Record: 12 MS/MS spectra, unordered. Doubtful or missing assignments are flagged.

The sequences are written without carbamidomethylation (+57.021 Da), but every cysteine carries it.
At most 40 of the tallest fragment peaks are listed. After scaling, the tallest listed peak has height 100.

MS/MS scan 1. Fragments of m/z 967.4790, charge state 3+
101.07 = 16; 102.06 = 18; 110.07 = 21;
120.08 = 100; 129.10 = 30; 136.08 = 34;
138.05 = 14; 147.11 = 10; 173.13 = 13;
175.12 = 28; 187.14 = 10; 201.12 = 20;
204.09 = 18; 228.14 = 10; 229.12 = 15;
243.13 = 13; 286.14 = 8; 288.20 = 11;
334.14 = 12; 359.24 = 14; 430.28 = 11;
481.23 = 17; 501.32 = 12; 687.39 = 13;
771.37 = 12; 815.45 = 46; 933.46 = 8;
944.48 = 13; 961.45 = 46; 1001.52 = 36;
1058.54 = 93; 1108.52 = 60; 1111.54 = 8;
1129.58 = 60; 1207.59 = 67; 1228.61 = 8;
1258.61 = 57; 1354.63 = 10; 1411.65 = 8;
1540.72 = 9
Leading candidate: RGAAGGDFSAAFVFGEVEAGGEGAWAAALR isolated at M+3
Estimated confidence: 0.99
Other contenders: -
Chemical formula: C129H189N37O40 | Bonds covered: 18 of 29 | Measured neutral mass: 2899.415 Da (M+3 peak) | Order not shown by the fragments: R1-A11, G23-A24
Explained peaks:
101.07 = 16 = n/a; 102.06 = 18 = imm(E); 110.07 = 21 = n/a;
120.08 = 100 = imm(F); 129.10 = 30 = n/a; 136.08 = 34 = n/a;
138.05 = 14 = n/a; 147.11 = 10 = n/a; 173.13 = 13 = n/a;
175.12 = 28 = y1; 187.14 = 10 = n/a; 201.12 = 20 = internal EV-CO;
204.09 = 18 = n/a; 228.14 = 10 = n/a; 229.12 = 15 = internal EV;
243.13 = 13 = n/a; 286.14 = 8 = internal GEV; 288.20 = 11 = y2;
334.14 = 12 = internal FGE; 359.24 = 14 = y3; 430.28 = 11 = y4;
481.23 = 17 = b11(2+); 501.32 = 12 = y5; 687.39 = 13 = y6;
771.37 = 12 = n/a; 815.45 = 46 = y8; 933.46 = 8 = n/a;
944.48 = 13 = y9; 961.45 = 46 = b11; 1001.52 = 36 = y10;
1058.54 = 93 = y11; 1108.52 = 60 = b12; 1111.54 = 8 = y12-H2O;
1129.58 = 60 = y12; 1207.59 = 67 = b13; 1228.61 = 8 = n/a;
1258.61 = 57 = y13; 1354.63 = 10 = b14; 1411.65 = 8 = b15;
1540.72 = 9 = b16

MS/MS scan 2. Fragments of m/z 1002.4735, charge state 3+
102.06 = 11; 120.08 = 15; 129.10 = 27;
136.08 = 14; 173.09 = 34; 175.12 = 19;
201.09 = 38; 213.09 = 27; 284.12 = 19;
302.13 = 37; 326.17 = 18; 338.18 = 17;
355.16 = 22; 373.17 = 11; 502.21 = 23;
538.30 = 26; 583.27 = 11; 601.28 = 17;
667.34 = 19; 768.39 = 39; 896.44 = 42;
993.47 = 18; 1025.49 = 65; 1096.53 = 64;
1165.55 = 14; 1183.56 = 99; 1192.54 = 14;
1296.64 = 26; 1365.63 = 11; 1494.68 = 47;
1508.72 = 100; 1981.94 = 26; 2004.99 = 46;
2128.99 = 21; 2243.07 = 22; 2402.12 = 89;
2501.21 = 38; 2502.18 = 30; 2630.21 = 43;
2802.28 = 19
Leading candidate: AETAEVCLFTKDEPDLSAEQTESLYR isolated at M+3
Estimated confidence: 0.99
Other contenders: -
Chemical formula: C128H200N32O49S | Bonds covered: 19 of 25 | Measured neutral mass: 3004.399 Da (M+3 peak) | Order not shown by the fragments: A1-E2, C7-L8, T10-D12, P14-D15, S23-L24
Explained peaks:
102.06 = 11 = imm(E); 120.08 = 15 = imm(F); 129.10 = 27 = n/a;
136.08 = 14 = imm(Y); 173.09 = 34 = a2; 175.12 = 19 = y1;
201.09 = 38 = b2; 213.09 = 27 = internal PD; 284.12 = 19 = b3-H2O;
302.13 = 37 = b3; 326.17 = 18 = internal PDL; 338.18 = 17 = y2;
355.16 = 22 = b4-H2O; 373.17 = 11 = b4; 502.21 = 23 = b5;
538.30 = 26 = y4; 583.27 = 11 = b6-H2O; 601.28 = 17 = b6;
667.34 = 19 = y5; 768.39 = 39 = y6; 896.44 = 42 = y7;
993.47 = 18 = n/a; 1025.49 = 65 = y8; 1096.53 = 64 = y9;
1165.55 = 14 = y10-H2O; 1183.56 = 99 = y10; 1192.54 = 14 = n/a;
1296.64 = 26 = y11; 1365.63 = 11 = b12; 1494.68 = 47 = b13;
1508.72 = 100 = y13; 1981.94 = 26 = y17; 2004.99 = 46 = n/a;
2128.99 = 21 = y18; 2243.07 = 22 = n/a; 2402.12 = 89 = y20;
2501.21 = 38 = n/a; 2502.18 = 30 = n/a; 2630.21 = 43 = y22;
2802.28 = 19 = n/a

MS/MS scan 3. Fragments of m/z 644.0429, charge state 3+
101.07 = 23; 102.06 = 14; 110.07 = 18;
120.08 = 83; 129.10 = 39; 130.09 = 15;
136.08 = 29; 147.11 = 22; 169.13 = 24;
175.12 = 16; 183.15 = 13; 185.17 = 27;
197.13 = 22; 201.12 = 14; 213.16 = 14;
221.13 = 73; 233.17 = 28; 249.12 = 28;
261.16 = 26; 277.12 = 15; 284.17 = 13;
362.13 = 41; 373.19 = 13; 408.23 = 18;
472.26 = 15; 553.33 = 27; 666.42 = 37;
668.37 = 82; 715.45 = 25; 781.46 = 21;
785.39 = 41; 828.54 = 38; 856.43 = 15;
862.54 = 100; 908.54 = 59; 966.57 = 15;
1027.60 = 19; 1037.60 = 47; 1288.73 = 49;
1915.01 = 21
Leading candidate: LVPFGAVQQGAPVLSALPR(+10.01)
Estimated confidence: 0.60
Other contenders: -
Measured neutral mass: 1929.107 Da
Explained peaks:
101.07 = 23 = imm(Q); 102.06 = 14 = n/a; 110.07 = 18 = n/a;
120.08 = 83 = imm(F); 129.10 = 39 = n/a; 130.09 = 15 = n/a;
136.08 = 29 = n/a; 147.11 = 22 = n/a; 169.13 = 24 = n/a;
175.12 = 16 = n/a; 183.15 = 13 = n/a; 185.17 = 27 = a2;
197.13 = 22 = n/a; 201.12 = 14 = n/a; 213.16 = 14 = b2;
221.13 = 73 = n/a; 233.17 = 28 = n/a; 249.12 = 28 = n/a;
261.16 = 26 = n/a; 277.12 = 15 = n/a; 284.17 = 13 = n/a;
362.13 = 41 = n/a; 373.19 = 13 = internal PFGA; 408.23 = 18 = n/a;
472.26 = 15 = internal PFGAV; 553.33 = 27 = y5; 666.42 = 37 = y6;
668.37 = 82 = n/a; 715.45 = 25 = n/a; 781.46 = 21 = n/a;
785.39 = 41 = n/a; 828.54 = 38 = n/a; 856.43 = 15 = n/a;
862.54 = 100 = y8; 908.54 = 59 = n/a; 966.57 = 15 = n/a;
1027.60 = 19 = n/a; 1037.60 = 47 = n/a; 1288.73 = 49 = n/a;
1915.01 = 21 = n/a

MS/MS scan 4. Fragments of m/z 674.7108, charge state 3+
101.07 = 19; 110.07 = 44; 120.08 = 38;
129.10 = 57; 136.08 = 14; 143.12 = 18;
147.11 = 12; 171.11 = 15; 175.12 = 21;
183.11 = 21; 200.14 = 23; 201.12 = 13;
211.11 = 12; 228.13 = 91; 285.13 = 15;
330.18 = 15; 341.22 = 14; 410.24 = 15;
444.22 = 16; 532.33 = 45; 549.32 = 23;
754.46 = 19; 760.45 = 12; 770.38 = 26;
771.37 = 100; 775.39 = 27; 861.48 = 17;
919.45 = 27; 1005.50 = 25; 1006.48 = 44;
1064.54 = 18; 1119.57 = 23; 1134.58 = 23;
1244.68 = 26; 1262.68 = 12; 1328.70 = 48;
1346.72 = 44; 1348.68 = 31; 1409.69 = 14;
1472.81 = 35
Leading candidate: VAQHLPLKEGSTEVPLFR isolated at M+1
Estimated confidence: 0.90
Other contenders: -
Chemical formula: C92H149N25O26 | Bonds covered: 7 of 17 | Measured neutral mass: 2021.111 Da (M+1 peak) | Order not shown by the fragments: V1-A2, Q3-L5, P6-L7, E9-S11, T12-V14, P15-F17
Explained peaks:
101.07 = 19 = imm(Q); 110.07 = 44 = imm(H); 120.08 = 38 = imm(F);
129.10 = 57 = n/a; 136.08 = 14 = n/a; 143.12 = 18 = a2;
147.11 = 12 = n/a; 171.11 = 15 = b2; 175.12 = 21 = y1;
183.11 = 21 = n/a; 200.14 = 23 = n/a; 201.12 = 13 = n/a;
211.11 = 12 = n/a; 228.13 = 91 = n/a; 285.13 = 15 = n/a;
330.18 = 15 = n/a; 341.22 = 14 = n/a; 410.24 = 15 = n/a;
444.22 = 16 = n/a; 532.33 = 45 = y4; 549.32 = 23 = b5;
754.46 = 19 = n/a; 760.45 = 12 = n/a; 770.38 = 26 = n/a;
771.37 = 100 = n/a; 775.39 = 27 = n/a; 861.48 = 17 = y7;
919.45 = 27 = n/a; 1005.50 = 25 = n/a; 1006.48 = 44 = n/a;
1064.54 = 18 = n/a; 1119.57 = 23 = n/a; 1134.58 = 23 = y10;
1244.68 = 26 = n/a; 1262.68 = 12 = y11; 1328.70 = 48 = n/a;
1346.72 = 44 = n/a; 1348.68 = 31 = n/a; 1409.69 = 14 = n/a;
1472.81 = 35 = y13

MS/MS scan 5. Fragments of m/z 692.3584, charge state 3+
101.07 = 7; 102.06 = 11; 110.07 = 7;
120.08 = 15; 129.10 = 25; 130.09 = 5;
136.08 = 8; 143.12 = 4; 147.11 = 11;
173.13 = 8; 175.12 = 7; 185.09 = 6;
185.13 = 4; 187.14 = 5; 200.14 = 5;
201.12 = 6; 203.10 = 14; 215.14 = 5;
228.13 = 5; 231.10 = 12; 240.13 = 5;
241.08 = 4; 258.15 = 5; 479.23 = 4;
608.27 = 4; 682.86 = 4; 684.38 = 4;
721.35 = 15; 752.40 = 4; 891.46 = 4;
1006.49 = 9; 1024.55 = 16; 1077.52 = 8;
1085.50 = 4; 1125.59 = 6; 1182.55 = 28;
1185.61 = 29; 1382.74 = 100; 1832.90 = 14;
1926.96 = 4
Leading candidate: VKEVLNSVEAN(+0.98)GILETACK
Estimated confidence: 0.90
Other contenders: -
Chemical formula: C88H151N23O32S | Bonds covered: 7 of 18 | Measured neutral mass: 2074.053 Da | Order not shown by the fragments: V1-E9, G12-I13, T16-C18
Explained peaks:
101.07 = 7 = n/a; 102.06 = 11 = imm(E); 110.07 = 7 = n/a;
120.08 = 15 = n/a; 129.10 = 25 = y1-H2O; 130.09 = 5 = y1-NH3;
136.08 = 8 = n/a; 143.12 = 4 = n/a; 147.11 = 11 = y1;
173.13 = 8 = n/a; 175.12 = 7 = n/a; 185.09 = 6 = n/a;
185.13 = 4 = n/a; 187.14 = 5 = n/a; 200.14 = 5 = n/a;
201.12 = 6 = n/a; 203.10 = 14 = n/a; 215.14 = 5 = n/a;
228.13 = 5 = n/a; 231.10 = 12 = n/a; 240.13 = 5 = n/a;
241.08 = 4 = n/a; 258.15 = 5 = n/a; 479.23 = 4 = y4;
608.27 = 4 = y5; 682.86 = 4 = n/a; 684.38 = 4 = n/a;
721.35 = 15 = y6; 752.40 = 4 = n/a; 891.46 = 4 = y8;
1006.49 = 9 = y9; 1024.55 = 16 = n/a; 1077.52 = 8 = y10;
1085.50 = 4 = n/a; 1125.59 = 6 = n/a; 1182.55 = 28 = n/a;
1185.61 = 29 = n/a; 1382.74 = 100 = n/a; 1832.90 = 14 = n/a;
1926.96 = 4 = n/a

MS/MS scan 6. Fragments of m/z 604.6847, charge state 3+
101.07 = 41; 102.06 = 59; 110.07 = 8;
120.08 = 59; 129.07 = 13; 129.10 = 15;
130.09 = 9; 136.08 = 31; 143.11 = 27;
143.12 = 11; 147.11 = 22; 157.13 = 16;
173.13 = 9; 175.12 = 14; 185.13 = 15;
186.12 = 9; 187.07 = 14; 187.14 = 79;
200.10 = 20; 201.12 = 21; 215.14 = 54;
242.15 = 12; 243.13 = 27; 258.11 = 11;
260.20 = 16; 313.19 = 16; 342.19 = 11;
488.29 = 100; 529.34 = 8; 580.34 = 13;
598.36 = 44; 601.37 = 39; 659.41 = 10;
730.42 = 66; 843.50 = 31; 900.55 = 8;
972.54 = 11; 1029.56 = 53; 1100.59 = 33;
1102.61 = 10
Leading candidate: TLLAQAIAGELELPMLK isolated at M+1
Estimated confidence: 0.99
Other contenders: -
Chemical formula: C82H143N19O24S | Bonds covered: 11 of 16 | Measured neutral mass: 1811.032 Da (M+1 peak) | Order not shown by the fragments: T1-L2, L3-A6, P14-M15
Explained peaks:
101.07 = 41 = imm(Q); 102.06 = 59 = imm(E); 110.07 = 8 = n/a;
120.08 = 59 = n/a; 129.07 = 13 = internal AG; 129.10 = 15 = y1-H2O;
130.09 = 9 = y1-NH3; 136.08 = 31 = n/a; 143.11 = 27 = n/a;
143.12 = 11 = n/a; 147.11 = 22 = y1; 157.13 = 16 = internal LA-CO;
173.13 = 9 = n/a; 175.12 = 14 = n/a; 185.13 = 15 = internal LA;
186.12 = 9 = n/a; 187.07 = 14 = internal GE; 187.14 = 79 = a2;
200.10 = 20 = internal AQ; 201.12 = 21 = n/a; 215.14 = 54 = b2;
242.15 = 12 = internal IAG; 243.13 = 27 = internal EL; 258.11 = 11 = internal AGE;
260.20 = 16 = y2; 313.19 = 16 = internal LAQ; 342.19 = 11 = internal LPM;
488.29 = 100 = y4; 529.34 = 8 = n/a; 580.34 = 13 = b6-H2O;
598.36 = 44 = b6; 601.37 = 39 = y5; 659.41 = 10 = n/a;
730.42 = 66 = y6; 843.50 = 31 = y7; 900.55 = 8 = n/a;
972.54 = 11 = y8; 1029.56 = 53 = y9; 1100.59 = 33 = y10;
1102.61 = 10 = n/a

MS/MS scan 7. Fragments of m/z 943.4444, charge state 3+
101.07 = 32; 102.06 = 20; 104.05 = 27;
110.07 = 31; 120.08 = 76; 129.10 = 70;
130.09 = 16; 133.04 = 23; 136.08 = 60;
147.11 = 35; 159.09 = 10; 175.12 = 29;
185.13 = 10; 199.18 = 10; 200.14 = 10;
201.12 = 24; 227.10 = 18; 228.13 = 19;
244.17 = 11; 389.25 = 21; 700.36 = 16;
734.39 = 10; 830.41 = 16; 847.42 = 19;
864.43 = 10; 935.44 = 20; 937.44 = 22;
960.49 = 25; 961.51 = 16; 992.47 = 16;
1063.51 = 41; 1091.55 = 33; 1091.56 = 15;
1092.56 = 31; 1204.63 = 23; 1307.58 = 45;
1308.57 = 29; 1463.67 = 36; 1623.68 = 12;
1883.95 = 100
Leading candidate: LGGTKQDFLMLCGVDEAEEMVDGGKK isolated at M+1
Estimated confidence: 0.90
Other contenders: -
Chemical formula: C119H195N31O42S3 | Bonds covered: 12 of 25 | Measured neutral mass: 2827.311 Da (M+1 peak) | Order not shown by the fragments: L1-G3, T4-D7, L9-M10, G13-V14, D15-E16, M20-D22, G23-K25
Explained peaks:
101.07 = 32 = imm(Q); 102.06 = 20 = imm(E); 104.05 = 27 = imm(M);
110.07 = 31 = n/a; 120.08 = 76 = imm(F); 129.10 = 70 = y1-H2O;
130.09 = 16 = y1-NH3; 133.04 = 23 = imm(C(cam)); 136.08 = 60 = n/a;
147.11 = 35 = y1; 159.09 = 10 = n/a; 175.12 = 29 = n/a;
185.13 = 10 = n/a; 199.18 = 10 = n/a; 200.14 = 10 = a3;
201.12 = 24 = n/a; 227.10 = 18 = n/a; 228.13 = 19 = b3;
244.17 = 11 = n/a; 389.25 = 21 = y4; 700.36 = 16 = b7;
734.39 = 10 = y7; 830.41 = 16 = b8-NH3; 847.42 = 19 = b8;
864.43 = 10 = n/a; 935.44 = 20 = n/a; 937.44 = 22 = p-NH3(3+);
960.49 = 25 = n/a; 961.51 = 16 = n/a; 992.47 = 16 = y9;
1063.51 = 41 = y10; 1091.55 = 33 = n/a; 1091.56 = 15 = b10;
1092.56 = 31 = b10+i; 1204.63 = 23 = b11; 1307.58 = 45 = y12;
1308.57 = 29 = n/a; 1463.67 = 36 = y14; 1623.68 = 12 = y15;
1883.95 = 100 = n/a

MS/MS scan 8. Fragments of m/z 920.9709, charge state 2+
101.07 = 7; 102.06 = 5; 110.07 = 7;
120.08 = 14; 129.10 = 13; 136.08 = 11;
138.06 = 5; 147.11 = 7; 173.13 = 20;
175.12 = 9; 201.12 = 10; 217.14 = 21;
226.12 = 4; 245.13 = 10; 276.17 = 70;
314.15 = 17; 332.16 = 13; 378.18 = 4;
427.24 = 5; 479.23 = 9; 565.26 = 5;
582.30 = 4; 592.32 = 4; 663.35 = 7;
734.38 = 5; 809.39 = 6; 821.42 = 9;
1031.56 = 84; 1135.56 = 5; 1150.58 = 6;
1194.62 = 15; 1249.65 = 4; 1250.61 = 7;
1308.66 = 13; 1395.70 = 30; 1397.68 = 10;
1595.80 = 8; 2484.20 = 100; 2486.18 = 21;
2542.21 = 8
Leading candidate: MISISNYPLSAALTCAK isolated at M+1
Estimated confidence: 0.99
Other contenders: -
Chemical formula: C80H134N20O25S2 | Bonds covered: 13 of 16 | Measured neutral mass: 1839.927 Da (M+1 peak) | Order not shown by the fragments: M1-I2, P8-L9, C15-A16
Explained peaks:
101.07 = 7 = n/a; 102.06 = 5 = n/a; 110.07 = 7 = n/a;
120.08 = 14 = n/a; 129.10 = 13 = y1-H2O; 136.08 = 11 = imm(Y);
138.06 = 5 = n/a; 147.11 = 7 = y1; 173.13 = 20 = n/a;
175.12 = 9 = n/a; 201.12 = 10 = y2-NH3; 217.14 = 21 = a2;
226.12 = 4 = n/a; 245.13 = 10 = b2; 276.17 = 70 = n/a;
314.15 = 17 = b3-H2O; 332.16 = 13 = b3; 378.18 = 4 = y3;
427.24 = 5 = b4-H2O; 479.23 = 9 = y4; 565.26 = 5 = n/a;
582.30 = 4 = n/a; 592.32 = 4 = y5; 663.35 = 7 = y6;
734.38 = 5 = y7; 809.39 = 6 = b7; 821.42 = 9 = y8;
1031.56 = 84 = y10; 1135.56 = 5 = n/a; 1150.58 = 6 = n/a;
1194.62 = 15 = y11; 1249.65 = 4 = n/a; 1250.61 = 7 = n/a;
1308.66 = 13 = y12; 1395.70 = 30 = y13; 1397.68 = 10 = n/a;
1595.80 = 8 = y15; 2484.20 = 100 = n/a; 2486.18 = 21 = n/a;
2542.21 = 8 = n/a

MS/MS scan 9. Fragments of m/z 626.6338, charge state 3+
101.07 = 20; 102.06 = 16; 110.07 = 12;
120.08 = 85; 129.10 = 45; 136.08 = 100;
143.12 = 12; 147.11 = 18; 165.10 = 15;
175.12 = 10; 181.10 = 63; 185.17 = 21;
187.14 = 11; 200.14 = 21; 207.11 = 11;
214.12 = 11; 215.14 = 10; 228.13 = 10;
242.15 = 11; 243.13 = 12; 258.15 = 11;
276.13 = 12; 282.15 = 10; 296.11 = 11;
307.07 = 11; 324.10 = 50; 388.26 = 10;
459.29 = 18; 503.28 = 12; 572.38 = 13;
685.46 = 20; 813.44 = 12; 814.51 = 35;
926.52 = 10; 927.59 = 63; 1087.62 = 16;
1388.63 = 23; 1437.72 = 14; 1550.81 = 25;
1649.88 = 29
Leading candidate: unidentified
Measured neutral mass: 1876.880 Da

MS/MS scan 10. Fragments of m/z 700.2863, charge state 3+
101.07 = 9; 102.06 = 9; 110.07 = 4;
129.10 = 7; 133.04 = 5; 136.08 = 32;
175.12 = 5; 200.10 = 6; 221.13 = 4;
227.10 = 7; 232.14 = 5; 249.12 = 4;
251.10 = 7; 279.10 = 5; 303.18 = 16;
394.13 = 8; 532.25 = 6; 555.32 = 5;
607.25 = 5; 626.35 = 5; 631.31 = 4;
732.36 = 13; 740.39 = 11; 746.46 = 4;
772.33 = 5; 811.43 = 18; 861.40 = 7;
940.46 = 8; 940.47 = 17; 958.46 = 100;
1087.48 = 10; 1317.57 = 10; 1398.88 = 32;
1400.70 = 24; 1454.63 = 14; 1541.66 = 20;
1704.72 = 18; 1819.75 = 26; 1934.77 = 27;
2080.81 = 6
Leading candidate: YDDYSHTEYRDYEEGR isolated at M+1
Estimated confidence: 0.99
Other contenders: -
Chemical formula: C90H120N24O35 | Bonds covered: 9 of 15 | Measured neutral mass: 2097.837 Da (M+1 peak) | Order not shown by the fragments: T7-E8, Y9-E14
Explained peaks:
101.07 = 9 = n/a; 102.06 = 9 = imm(E); 110.07 = 4 = imm(H);
129.10 = 7 = n/a; 133.04 = 5 = n/a; 136.08 = 32 = imm(Y);
175.12 = 5 = y1; 200.10 = 6 = n/a; 221.13 = 4 = n/a;
227.10 = 7 = n/a; 232.14 = 5 = y2; 249.12 = 4 = n/a;
251.10 = 7 = a2; 279.10 = 5 = b2; 303.18 = 16 = n/a;
394.13 = 8 = b3; 532.25 = 6 = n/a; 555.32 = 5 = n/a;
607.25 = 5 = y14(3+); 626.35 = 5 = n/a; 631.31 = 4 = n/a;
732.36 = 13 = n/a; 740.39 = 11 = n/a; 746.46 = 4 = n/a;
772.33 = 5 = n/a; 811.43 = 18 = n/a; 861.40 = 7 = n/a;
940.46 = 8 = n/a; 940.47 = 17 = n/a; 958.46 = 100 = n/a;
1087.48 = 10 = y8; 1317.57 = 10 = y10; 1398.88 = 32 = n/a;
1400.70 = 24 = n/a; 1454.63 = 14 = y11; 1541.66 = 20 = y12;
1704.72 = 18 = y13; 1819.75 = 26 = y14; 1934.77 = 27 = y15;
2080.81 = 6 = n/a

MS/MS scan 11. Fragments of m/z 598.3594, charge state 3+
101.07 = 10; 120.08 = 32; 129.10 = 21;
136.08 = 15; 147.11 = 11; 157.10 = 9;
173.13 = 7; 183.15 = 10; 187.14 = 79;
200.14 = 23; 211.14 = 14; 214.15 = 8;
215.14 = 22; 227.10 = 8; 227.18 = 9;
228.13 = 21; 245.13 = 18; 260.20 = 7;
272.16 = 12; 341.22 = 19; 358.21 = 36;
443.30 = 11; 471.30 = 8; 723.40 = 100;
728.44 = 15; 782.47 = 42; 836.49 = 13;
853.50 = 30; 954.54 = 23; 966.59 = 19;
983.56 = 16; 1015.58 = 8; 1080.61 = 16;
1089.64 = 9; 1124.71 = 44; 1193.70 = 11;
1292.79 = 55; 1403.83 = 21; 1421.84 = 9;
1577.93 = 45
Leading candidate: TLGVEPAPDGKGVLVVLK isolated at M+1
Estimated confidence: 0.90
Other contenders: -
Chemical formula: C82H142N20O24 | Bonds covered: 7 of 17 | Measured neutral mass: 1792.056 Da (M+1 peak) | Order not shown by the fragments: T1-L2, P6-A7, P8-V16
Explained peaks:
101.07 = 10 = n/a; 120.08 = 32 = n/a; 129.10 = 21 = y1-H2O;
136.08 = 15 = n/a; 147.11 = 11 = y1; 157.10 = 9 = n/a;
173.13 = 7 = n/a; 183.15 = 10 = n/a; 187.14 = 79 = a2;
200.14 = 23 = n/a; 211.14 = 14 = n/a; 214.15 = 8 = n/a;
215.14 = 22 = b2; 227.10 = 8 = n/a; 227.18 = 9 = n/a;
228.13 = 21 = n/a; 245.13 = 18 = n/a; 260.20 = 7 = y2;
272.16 = 12 = b3; 341.22 = 19 = n/a; 358.21 = 36 = n/a;
443.30 = 11 = n/a; 471.30 = 8 = n/a; 723.40 = 100 = n/a;
728.44 = 15 = n/a; 782.47 = 42 = n/a; 836.49 = 13 = n/a;
853.50 = 30 = n/a; 954.54 = 23 = n/a; 966.59 = 19 = n/a;
983.56 = 16 = n/a; 1015.58 = 8 = n/a; 1080.61 = 16 = n/a;
1089.64 = 9 = n/a; 1124.71 = 44 = y11; 1193.70 = 11 = n/a;
1292.79 = 55 = y13; 1403.83 = 21 = y14-H2O; 1421.84 = 9 = y14;
1577.93 = 45 = y16

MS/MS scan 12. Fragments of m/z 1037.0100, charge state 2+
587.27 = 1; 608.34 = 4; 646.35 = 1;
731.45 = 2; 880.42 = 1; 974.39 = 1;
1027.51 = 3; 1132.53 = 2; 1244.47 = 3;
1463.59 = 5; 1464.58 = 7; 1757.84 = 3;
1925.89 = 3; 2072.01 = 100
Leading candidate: AIETGGPAGGKGGDQEGGGKAEK isolated at M+2
Estimated confidence: 0.60
Other contenders: -
Measured neutral mass: 2072.005 Da (M+2 peak)
Explained peaks:
587.27 = 1 = n/a; 608.34 = 4 = n/a; 646.35 = 1 = y7;
731.45 = 2 = n/a; 880.42 = 1 = n/a; 974.39 = 1 = n/a;
1027.51 = 3 = p-NH3(2+); 1132.53 = 2 = y12; 1244.47 = 3 = n/a;
1463.59 = 5 = n/a; 1464.58 = 7 = n/a; 1757.84 = 3 = y20;
1925.89 = 3 = n/a; 2072.01 = 100 = n/a

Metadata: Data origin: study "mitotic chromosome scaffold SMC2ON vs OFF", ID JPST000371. The sample was obtained from Gallus gallus. Peptides were generated by digestion with trypsin. MS instrument: LTQ Orbitrap Velos.